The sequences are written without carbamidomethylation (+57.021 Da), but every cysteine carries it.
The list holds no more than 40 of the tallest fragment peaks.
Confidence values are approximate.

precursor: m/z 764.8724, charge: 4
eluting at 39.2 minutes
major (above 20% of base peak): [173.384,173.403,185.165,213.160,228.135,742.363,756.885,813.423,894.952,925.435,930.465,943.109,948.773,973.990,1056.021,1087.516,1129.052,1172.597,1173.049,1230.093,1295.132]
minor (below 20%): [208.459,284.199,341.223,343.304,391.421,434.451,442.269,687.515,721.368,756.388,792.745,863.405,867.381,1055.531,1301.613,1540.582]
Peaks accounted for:
867.381 → y7
721.368 → y12^2
756.885 → y13^2
813.423 → y14^2
894.952 → y15^2
930.465 → y16^2
973.990 → y17^2
1055.531 → y18^2
1129.052 → y19^2
1230.093 → y21^2
863.405 → y22^3
948.773 → y25^3
213.160 → b2
284.199 → b3
341.223 → b4
185.165 → a2
Best match: VLAGQEDSFYSAYLAARPHLSQYPGCR, probability 0.99
Modifications: only the fixed ones
Molecular formula: C136H202N38O41S
Cleavages seen: 14 of 26
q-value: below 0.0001
Protein: Antibiotic biosynthesis monooxygenase (FEAC_25900, A0A0D8FQZ0)
Position in protein: 10-36
Taxon: Ferrimicrobium acidiphilum
Observed mass: 3055.460 Da
Termini: one end was not made by the enzyme

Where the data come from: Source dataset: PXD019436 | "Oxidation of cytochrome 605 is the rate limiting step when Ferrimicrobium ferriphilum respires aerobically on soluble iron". The biological material was derived from Ferrimicrobium acidiphilum DSM 19497. The sample: run type: fraction series; strain: DSM 19497; material: cells; fraction: basic reverse phase fraction 02. For digestion, trypsin was used. Fragmentation: HCD; instrument: Orbitrap Fusion.